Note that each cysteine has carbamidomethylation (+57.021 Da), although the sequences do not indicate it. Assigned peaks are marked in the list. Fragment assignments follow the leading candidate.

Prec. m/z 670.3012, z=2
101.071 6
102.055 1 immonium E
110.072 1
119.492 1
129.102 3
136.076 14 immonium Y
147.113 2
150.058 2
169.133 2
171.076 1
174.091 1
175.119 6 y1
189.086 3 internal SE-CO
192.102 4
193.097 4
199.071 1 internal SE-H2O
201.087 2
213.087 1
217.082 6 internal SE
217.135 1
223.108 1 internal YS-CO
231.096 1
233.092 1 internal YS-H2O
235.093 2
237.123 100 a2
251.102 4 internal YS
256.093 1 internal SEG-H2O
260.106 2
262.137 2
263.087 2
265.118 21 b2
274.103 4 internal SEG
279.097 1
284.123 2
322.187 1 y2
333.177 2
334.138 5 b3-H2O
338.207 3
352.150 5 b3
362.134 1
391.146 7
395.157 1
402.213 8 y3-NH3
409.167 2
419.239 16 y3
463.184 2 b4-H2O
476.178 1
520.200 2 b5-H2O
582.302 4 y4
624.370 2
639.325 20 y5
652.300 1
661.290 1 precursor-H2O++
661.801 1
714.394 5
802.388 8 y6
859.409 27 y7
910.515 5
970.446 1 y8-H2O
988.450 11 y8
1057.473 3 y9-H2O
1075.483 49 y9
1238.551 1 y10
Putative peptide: TYSEGYGYPFR
Conf.: confident
PTMs: none | Elemental formula: C63H82N14O19 | Error: -0.2 ppm | Intensity explained: 81% | Bond coverage: 10 of 10 | Organism: Psylliodes chrysocephalus | Precursor neutral mass: 1338.588 Da | Residues whose order the peaks leave open: none

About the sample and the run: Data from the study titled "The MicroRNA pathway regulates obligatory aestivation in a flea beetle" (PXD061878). Sample from Psylliodes chrysocephalus. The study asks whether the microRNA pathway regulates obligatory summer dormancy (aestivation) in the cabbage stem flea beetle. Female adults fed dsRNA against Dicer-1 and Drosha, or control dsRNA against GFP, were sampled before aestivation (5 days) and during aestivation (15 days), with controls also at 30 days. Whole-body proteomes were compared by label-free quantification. Recorded for this sample: material: whole body, adult females (pool of 4). For digestion, trypsin was used. Spectra were recorded on Q Exactive using HCD fragmentation.